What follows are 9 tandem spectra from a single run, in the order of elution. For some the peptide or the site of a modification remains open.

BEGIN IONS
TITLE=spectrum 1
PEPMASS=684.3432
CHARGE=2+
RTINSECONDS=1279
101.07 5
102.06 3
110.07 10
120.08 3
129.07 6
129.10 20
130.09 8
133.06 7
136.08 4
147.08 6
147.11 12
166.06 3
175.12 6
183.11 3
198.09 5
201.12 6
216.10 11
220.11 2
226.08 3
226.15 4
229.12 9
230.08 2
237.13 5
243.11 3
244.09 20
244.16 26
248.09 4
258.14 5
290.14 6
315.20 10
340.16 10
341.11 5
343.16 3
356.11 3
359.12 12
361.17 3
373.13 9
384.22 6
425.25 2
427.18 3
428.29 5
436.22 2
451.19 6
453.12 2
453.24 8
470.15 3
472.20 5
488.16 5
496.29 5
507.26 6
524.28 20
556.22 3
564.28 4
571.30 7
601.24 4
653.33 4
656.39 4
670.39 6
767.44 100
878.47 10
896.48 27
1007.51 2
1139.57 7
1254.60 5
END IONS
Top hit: LDNQ[Deamidated]EPGGQIAPK
Conf.: 85%
Also possible: LDN[Deamidated]QEPGGQIAPK [15%]
Interpreted peaks under the best match: 101.07 (Q immonium), 102.06 (E immonium), 129.10 (y1-H2O), 130.09 (y1-NH3), 147.11 (y1), 201.12 (a2), 216.10 (int. NQ[Deamidated]-CO), 226.15 (y2-H2O), 229.12 (b2), 230.08 (int. DN), 243.11 (int. GGQ), 244.09 (int. NQ[Deamidated]), 244.16 (y2), 315.20 (y3), 340.16 (int. PGGQ), 343.16 (b3), 359.12 (int. DNQ[Deamidated]), 373.13 (int. NQ[Deamidated]E), 384.22 (y8²⁺), 428.29 (y4), 453.24 (int. PGGQI), 472.20 (b4), 488.16 (int. DNQ[Deamidated]E), 524.28 (int. PGGQIA), 601.24 (b5), 670.39 (y7), 767.44 (y8), 878.47 (y9-H2O), 896.48 (y9), 1007.51 (y10-H2O), 1139.57 (y11), 1254.60 (y12)

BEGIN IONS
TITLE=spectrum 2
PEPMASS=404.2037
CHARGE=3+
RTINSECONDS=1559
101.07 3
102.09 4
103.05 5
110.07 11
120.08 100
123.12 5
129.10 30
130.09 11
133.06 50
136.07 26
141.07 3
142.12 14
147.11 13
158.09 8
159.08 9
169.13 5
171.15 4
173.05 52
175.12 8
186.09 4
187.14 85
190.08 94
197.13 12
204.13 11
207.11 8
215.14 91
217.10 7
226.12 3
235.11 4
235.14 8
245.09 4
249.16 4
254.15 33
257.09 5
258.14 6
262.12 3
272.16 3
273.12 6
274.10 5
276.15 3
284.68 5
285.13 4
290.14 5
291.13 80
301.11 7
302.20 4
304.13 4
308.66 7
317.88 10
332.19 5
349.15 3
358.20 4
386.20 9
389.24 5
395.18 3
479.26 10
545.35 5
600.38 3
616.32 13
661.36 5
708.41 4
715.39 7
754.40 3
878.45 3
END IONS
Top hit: FNAYVHFQGK
Conf.: 99%
Also possible: nothing close
Interpreted peaks: 101.07 (Q immonium), 110.07 (H immonium), 120.08 (F immonium), 129.10 (y1-H2O), 130.09 (y1-NH3), 136.07 (Y immonium), 147.11 (y1), 204.13 (y2), 245.09 (b2-NH3), 262.12 (b2), 308.66 (y5²⁺), 332.19 (y3), 349.15 (int. NAY), 358.20 (y6²⁺), 479.26 (y4), 616.32 (y5), 715.39 (y6), 878.45 (y7)

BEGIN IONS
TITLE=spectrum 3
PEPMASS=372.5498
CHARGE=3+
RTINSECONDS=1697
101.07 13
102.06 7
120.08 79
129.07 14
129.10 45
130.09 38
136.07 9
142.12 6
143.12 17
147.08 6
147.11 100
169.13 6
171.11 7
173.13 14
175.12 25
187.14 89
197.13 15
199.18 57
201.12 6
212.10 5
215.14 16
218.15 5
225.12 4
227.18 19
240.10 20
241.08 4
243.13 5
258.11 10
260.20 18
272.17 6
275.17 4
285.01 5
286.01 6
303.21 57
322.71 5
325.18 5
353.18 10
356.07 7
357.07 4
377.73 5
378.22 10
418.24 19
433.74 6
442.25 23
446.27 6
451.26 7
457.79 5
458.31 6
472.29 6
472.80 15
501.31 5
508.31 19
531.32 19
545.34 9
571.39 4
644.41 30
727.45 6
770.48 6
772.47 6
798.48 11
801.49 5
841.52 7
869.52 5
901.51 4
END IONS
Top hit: TIEQLLDKR
Conf.: 99%
Also possible: nothing close
Interpreted peaks: 101.07 (Q immonium), 102.06 (E immonium), 175.12 (y1), 187.14 (a2), 197.13 (b2-H2O), 215.14 (b2), 303.21 (y2), 322.71 (y5²⁺), 377.73 (y6-H2O²⁺), 378.22 (y6-NH3²⁺), 418.24 (y3), 442.25 (y7-H2O²⁺), 451.26 (y7²⁺), 531.32 (y4), 644.41 (y5), 772.47 (y6), 901.51 (y7)

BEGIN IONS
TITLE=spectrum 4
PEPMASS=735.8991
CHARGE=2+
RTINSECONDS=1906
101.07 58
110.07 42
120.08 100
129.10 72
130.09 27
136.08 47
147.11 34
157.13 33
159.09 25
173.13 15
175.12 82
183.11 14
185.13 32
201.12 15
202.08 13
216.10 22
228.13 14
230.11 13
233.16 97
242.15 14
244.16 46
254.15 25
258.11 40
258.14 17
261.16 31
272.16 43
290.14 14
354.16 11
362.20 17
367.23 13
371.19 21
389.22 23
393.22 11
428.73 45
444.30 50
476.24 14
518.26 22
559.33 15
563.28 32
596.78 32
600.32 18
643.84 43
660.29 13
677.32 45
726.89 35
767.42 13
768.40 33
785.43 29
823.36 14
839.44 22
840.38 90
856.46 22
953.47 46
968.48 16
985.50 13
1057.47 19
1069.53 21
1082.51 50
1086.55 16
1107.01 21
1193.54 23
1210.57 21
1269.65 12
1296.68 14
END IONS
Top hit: ALSLTEAPEDLRR
Conf.: 99%
Also possible: nothing close
Interpreted peaks: 157.13 (a2), 175.12 (y1), 185.13 (b2), 244.16 (a3), 254.15 (b3-H2O), 272.16 (b3), 367.23 (b4-H2O), 393.22 (y6²⁺), 428.73 (y7²⁺), 444.30 (y3), 559.33 (y4), 600.32 (y10²⁺), 643.84 (y11²⁺), 726.89 (precursor-H2O²⁺), 767.42 (y6-H2O), 768.40 (y6-NH3), 785.43 (y6), 839.44 (y7-NH3), 856.46 (y7), 968.48 (y8-NH3), 985.50 (y8), 1069.53 (y9-NH3), 1086.55 (y9), 1269.65 (y11-NH3), 1296.68 (b12)

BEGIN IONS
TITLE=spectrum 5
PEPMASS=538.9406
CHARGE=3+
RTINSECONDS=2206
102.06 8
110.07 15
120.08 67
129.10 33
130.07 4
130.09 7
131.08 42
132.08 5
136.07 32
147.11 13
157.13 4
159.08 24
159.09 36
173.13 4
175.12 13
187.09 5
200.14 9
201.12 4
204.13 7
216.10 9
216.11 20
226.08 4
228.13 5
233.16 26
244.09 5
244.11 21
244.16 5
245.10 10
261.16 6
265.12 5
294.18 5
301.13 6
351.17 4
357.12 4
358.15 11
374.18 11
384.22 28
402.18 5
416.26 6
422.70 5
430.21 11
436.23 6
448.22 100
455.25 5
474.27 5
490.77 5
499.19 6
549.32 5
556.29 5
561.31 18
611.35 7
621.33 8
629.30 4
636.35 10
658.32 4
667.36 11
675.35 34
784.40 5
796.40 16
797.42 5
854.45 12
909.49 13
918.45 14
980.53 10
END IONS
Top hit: FLENMALENHGLAR
Conf.: 98%
Also possible: nothing close
Interpreted peaks: 102.06 (E immonium), 110.07 (H immonium), 120.08 (F immonium), 175.12 (y1), 233.16 (a2), 261.16 (b2), 416.26 (y4), 430.21 (int. NMAL), 455.25 (y8²⁺), 490.77 (y9²⁺), 556.29 (y10²⁺), 667.36 (y6), 796.40 (y7), 909.49 (y8), 980.53 (y9)

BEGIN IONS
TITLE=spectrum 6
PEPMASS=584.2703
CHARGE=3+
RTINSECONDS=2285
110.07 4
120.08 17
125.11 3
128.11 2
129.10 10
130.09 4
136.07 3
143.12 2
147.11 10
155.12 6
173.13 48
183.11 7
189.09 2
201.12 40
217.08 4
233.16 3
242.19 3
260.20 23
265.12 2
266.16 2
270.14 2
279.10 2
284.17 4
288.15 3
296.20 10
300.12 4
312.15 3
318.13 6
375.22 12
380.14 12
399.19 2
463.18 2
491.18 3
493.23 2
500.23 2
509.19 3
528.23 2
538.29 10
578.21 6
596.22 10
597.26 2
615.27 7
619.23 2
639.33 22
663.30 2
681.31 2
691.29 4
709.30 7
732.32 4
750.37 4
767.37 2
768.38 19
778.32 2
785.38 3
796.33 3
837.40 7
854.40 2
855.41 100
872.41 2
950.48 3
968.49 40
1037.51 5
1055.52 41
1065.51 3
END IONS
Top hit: IFTSD[Dehydrated]ADFSGITDDHK
Conf.: 10%
Also possible: IFTSDAD[Dehydrated]FSGITDDHK [10%]; IFT[Dehydrated]SDADFSGITDDHK [10%]; IFTS[Dehydrated]DADFSGITDDHK [5%]
Interpreted peaks under the best match: 110.07 (H immonium), 120.08 (F immonium), 129.10 (y1-H2O), 130.09 (y1-NH3), 147.11 (y1), 233.16 (a2), 266.16 (y2-H2O), 284.17 (y2), 597.26 (y5-H2O), 615.27 (y5), 732.32 (b7), 767.37 (y7-H2O), 785.38 (y7), 854.40 (y8-H2O), 872.41 (y8)

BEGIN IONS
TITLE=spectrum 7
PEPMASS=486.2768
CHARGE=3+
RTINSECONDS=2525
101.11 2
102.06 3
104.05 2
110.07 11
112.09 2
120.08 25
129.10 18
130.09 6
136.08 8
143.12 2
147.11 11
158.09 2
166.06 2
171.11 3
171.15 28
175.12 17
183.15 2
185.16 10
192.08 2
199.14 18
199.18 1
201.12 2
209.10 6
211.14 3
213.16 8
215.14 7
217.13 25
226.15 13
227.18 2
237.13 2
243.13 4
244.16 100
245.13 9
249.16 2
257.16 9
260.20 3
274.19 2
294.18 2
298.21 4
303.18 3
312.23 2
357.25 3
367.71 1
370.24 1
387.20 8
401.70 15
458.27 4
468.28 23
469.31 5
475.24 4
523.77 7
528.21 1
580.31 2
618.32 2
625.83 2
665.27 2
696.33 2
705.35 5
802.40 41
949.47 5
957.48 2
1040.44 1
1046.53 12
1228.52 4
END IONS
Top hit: VVVLPFPSK[Carboxymethyl]EQR
Conf.: 75%
Also possible: nothing close
Interpreted peaks: 102.06 (E immonium), 112.09 (R-NH3 immonium), 120.08 (F immonium), 158.09 (y1-NH3), 171.15 (a2), 175.12 (y1), 199.14 (b2), 298.21 (b3), 303.18 (y2), 312.23 (int. VVL), 401.70 (y6²⁺), 475.24 (y7²⁺), 523.77 (y8²⁺), 580.31 (y9²⁺), 618.32 (y4), 705.35 (y5), 802.40 (y6), 949.47 (y7), 1046.53 (y8)

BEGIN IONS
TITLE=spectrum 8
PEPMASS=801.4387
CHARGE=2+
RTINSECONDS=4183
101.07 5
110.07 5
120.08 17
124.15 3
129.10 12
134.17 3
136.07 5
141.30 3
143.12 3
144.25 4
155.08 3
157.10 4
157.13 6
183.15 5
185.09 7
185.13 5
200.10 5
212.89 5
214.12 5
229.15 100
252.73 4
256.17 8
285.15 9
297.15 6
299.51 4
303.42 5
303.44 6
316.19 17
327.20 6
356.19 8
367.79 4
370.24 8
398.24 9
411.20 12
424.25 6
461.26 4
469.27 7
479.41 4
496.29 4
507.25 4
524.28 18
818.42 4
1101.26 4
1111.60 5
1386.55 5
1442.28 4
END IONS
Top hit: ALAAAAPAQNIFFSPL
Conf.: 90%
Also possible: nothing close
Interpreted peaks: 101.07 (Q immonium), 120.08 (F immonium), 157.10 (int. SP-CO), 157.13 (a2), 185.09 (int. SP), 185.13 (b2), 200.10 (int. AQ), 214.12 (int. AAA), 229.15 (y2), 256.17 (b3), 285.15 (int. AAAA), 297.15 (int. PAQ), 316.19 (y3), 327.20 (b4), 356.19 (int. QNI), 370.24 (a5), 398.24 (b5), 411.20 (int. PAQN), 469.27 (b6), 524.28 (int. PAQNI)

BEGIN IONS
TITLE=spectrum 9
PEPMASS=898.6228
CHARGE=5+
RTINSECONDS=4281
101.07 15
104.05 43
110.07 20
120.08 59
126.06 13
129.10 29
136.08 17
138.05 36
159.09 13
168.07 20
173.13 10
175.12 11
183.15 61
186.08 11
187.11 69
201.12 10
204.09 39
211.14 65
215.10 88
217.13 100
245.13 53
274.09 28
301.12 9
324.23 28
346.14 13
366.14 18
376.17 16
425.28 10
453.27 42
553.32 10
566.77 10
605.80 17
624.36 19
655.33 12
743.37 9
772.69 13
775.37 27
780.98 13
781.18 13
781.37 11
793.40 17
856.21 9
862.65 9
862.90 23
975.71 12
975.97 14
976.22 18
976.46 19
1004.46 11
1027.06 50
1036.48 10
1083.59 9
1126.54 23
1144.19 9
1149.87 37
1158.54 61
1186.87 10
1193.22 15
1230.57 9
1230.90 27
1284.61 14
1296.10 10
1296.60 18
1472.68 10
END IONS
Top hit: N[Deamidated]VMPFPLLEPFNFHDVFQPFYDMIHQAQQAM[Oxidation]DAHLQR
Conf.: 90%
Also possible: nothing close
Interpreted peaks: 101.07 (Q immonium), 104.05 (M immonium), 110.07 (H immonium), 120.08 (F immonium), 136.08 (Y immonium), 175.12 (y1), 187.11 (a2), 215.10 (b2), 324.23 (int. PLL), 346.14 (b3), 376.17 (int. MPF), 453.27 (int. PLLE), 553.32 (y4), 624.36 (y5), 743.37 (y13-CH4SO²⁺), 772.69 (y19³⁺), 775.37 (y13²⁺), 1036.48 (y17²⁺), 1126.54 (y19-CH4SO²⁺), 1149.87 (y28³⁺), 1158.54 (y19²⁺), 1230.57 (y30³⁺), 1230.90 (y30³⁺ isotope), 1284.61 (y11), 1296.10 (y21²⁺), 1296.60 (y21²⁺ isotope)

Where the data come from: Proteolysis: trypsin. Spectrometer: Q Exactive HF-X.